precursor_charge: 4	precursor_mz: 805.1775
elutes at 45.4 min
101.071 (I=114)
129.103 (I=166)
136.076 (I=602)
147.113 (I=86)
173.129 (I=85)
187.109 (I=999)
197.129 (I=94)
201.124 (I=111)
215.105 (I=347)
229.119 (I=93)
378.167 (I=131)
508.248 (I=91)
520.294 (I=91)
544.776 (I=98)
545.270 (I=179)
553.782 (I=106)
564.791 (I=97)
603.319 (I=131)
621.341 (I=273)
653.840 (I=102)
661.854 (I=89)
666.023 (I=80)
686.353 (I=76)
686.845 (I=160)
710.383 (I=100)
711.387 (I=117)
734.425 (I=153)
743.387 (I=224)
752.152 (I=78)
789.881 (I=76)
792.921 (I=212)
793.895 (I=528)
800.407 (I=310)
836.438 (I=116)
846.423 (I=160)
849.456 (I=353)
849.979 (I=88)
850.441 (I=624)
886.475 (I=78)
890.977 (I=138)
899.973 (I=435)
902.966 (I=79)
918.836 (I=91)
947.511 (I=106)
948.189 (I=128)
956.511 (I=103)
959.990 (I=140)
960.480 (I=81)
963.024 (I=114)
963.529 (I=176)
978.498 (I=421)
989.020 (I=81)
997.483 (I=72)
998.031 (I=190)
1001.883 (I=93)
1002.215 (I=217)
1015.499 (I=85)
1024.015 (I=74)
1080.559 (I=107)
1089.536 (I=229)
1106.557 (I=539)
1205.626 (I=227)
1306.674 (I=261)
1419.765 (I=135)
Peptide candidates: {"DVYSGLDKHLIETDLVLTVQEDITNMKK": "99%"}
Mods: none
Molecular formula: C141H233N35O48S
Calculated monoisotopic mass: 3216.6588 Da
Precursor error: +6.9 ppm
Bonds covered: 17 of 27
From protein: Small ribosomal subunit protein uS13 (rps13, Q6LXN1)
Order taken from the database: D1-V2, S4-H9, E12-D14, N25-K27
Explained peaks: 147.113 (y1), 520.294 (y4), 621.341 (y5), 734.425 (y6), 849.456 (y7), 978.498 (y8), 1106.557 (y9), 553.782 (y9(2+)), 1205.626 (y10), 603.319 (y10(2+)), 1306.674 (y11), 653.840 (y11(2+)), 1419.765 (y12), 710.383 (y12(2+)), 989.020 (y17(2+)), 947.511 (y25(3+)), 215.105 (b2), 378.167 (b3), 508.248 (b9(2+)), 564.791 (b10(2+)), 793.895 (b14(2+)), 850.441 (b15(2+)), 899.973 (b16(2+)), 956.511 (b17(2+)), 129.103 (y1-H2O), 960.480 (y8-H2O), 1089.536 (y9-NH3), 544.776 (y9-H2O(2+)), 545.270 (y9-NH3(2+)), 997.483 (b9-H2O), 998.031 (b18-H2O(2+)), 187.109 (a2), 173.129 (internal-TV-CO), 201.124 (internal-TV), 229.119 (internal-LD), 101.071 (imm Q), 136.076 (imm Y)

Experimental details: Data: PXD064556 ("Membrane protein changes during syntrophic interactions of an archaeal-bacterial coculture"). The study's record names Nitratidesulfovibrio vulgaris str. Hildenborough and Methanococcus maripaludis S2. The sample: material: whole cells; medium: CCMA medium, anaerobic, 37 °C; time: stationary phase. The protease used was trypsin. Acquisition: HCD on Orbitrap Exploris 480.